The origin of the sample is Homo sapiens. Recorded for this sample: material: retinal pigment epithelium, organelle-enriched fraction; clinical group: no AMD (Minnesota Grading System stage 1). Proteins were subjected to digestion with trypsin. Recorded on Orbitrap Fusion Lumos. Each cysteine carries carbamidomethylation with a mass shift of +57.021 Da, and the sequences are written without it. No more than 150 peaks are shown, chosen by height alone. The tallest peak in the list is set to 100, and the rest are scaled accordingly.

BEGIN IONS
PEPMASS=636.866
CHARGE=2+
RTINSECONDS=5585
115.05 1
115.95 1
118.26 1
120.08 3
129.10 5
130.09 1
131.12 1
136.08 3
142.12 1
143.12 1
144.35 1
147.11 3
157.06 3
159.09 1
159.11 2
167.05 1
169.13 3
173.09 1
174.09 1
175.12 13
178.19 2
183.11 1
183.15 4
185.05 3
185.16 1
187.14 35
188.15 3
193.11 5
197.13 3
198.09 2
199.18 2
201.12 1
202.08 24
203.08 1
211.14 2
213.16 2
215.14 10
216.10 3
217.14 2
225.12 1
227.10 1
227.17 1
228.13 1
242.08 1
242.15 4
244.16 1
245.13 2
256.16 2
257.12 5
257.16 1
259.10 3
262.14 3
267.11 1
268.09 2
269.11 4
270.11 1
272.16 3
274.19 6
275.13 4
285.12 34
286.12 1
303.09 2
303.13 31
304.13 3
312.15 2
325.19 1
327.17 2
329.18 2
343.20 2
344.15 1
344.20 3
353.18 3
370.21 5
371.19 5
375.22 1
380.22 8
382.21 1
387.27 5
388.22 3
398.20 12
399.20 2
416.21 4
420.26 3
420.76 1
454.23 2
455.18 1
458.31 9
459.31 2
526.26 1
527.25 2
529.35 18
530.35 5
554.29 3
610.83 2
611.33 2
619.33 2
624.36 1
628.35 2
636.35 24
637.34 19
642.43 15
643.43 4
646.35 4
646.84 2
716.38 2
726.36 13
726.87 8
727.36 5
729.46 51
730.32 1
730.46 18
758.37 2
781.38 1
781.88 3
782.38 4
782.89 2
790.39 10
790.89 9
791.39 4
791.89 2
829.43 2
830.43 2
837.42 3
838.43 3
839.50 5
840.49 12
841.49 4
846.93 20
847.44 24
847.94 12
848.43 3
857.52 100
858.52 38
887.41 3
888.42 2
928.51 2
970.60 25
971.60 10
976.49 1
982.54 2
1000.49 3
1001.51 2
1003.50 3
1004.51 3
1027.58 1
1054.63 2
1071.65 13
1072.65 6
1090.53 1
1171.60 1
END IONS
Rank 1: NSTLPKAIVSSR
ID confidence: 0.90
PTMs: none; Calculated monoisotopic mass: 1271.7197 Da; Intensity explained: 46%; Protein: Intermembrane lipid transfer protein VPS13C (VPS13C, Q709C8); Location: 1066-1077; Taxon: Homo sapiens; Order not shown by the fragments: N1-S2, P5-S11
Peaks accounted for:
a2+: 174.09
y1+: 175.12
internal LP-CO: 183.15
b2-NH3+: 185.05
internal IV-CO: 185.16
internal TL-CO: 187.14
internal TL-CO M+1: 188.15
internal TL-H2O: 197.13
b2+: 202.08
b2+ M+1: 203.08
internal LP: 211.14
internal IV: 213.16
internal TL: 215.14
a3+: 275.13
b3-H2O+: 285.12
b3-H2O+ M+1: 286.12
b3+: 303.13
b3+ M+1: 304.13
a4+: 388.22
b4-H2O+: 398.20
b4+: 416.21
y8-H2O++: 420.26
y8-H2O++ M+1: 420.76
parent-NH3++: 628.35
y8-H2O+: 839.50
y8-NH3+: 840.49
y8-NH3+ M+1: 841.49
y8+: 857.52
y8+ M+1: 858.52
y9+: 970.60
y9+ M+1: 971.60
y10-NH3+: 1054.63
y10+: 1071.65
y10+ M+1: 1072.65